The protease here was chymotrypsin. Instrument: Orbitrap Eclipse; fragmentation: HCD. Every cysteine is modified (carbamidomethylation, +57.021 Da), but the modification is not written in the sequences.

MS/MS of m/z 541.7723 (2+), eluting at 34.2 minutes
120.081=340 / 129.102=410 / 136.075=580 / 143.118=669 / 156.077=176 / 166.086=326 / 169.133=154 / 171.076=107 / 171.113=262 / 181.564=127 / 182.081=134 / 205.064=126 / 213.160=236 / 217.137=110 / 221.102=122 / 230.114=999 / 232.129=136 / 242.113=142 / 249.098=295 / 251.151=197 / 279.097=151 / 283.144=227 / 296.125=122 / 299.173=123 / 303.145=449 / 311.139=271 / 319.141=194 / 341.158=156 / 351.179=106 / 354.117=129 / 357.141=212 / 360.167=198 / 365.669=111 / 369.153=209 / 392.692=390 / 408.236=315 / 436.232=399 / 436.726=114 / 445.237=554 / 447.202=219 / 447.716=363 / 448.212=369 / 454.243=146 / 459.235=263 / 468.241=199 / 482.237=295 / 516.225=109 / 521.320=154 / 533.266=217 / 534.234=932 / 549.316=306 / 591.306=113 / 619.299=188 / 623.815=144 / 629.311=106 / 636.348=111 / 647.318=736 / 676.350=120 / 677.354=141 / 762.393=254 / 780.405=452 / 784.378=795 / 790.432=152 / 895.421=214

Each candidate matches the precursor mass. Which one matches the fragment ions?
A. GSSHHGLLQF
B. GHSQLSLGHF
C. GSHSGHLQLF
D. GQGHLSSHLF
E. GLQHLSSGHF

Candidate E: GLQHLSSGHF.

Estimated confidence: high
Fragment annotation: 166.09 = y1, 303.15 = y2, 360.17 = y3, 447.20 = y4, 534.23 = y5, 647.32 = y6, 784.38 = y7, 392.69 = y7++, 171.11 = b2, 299.17 = b3, 436.23 = b4, 549.32 = b5, 636.35 = b6, 780.41 = b8, 459.24 = b9++, 516.23 = y5-H2O, 629.31 = y6-H2O, 447.72 = y8-H2O++, 448.21 = y8-NH3++, 762.39 = b8-H2O, 143.12 = a2, 408.24 = a4, 521.32 = a5, 533.27 = prec-NH3++, 251.15 = HL internal, 369.15 = SSGH internal, 120.08 = imm. F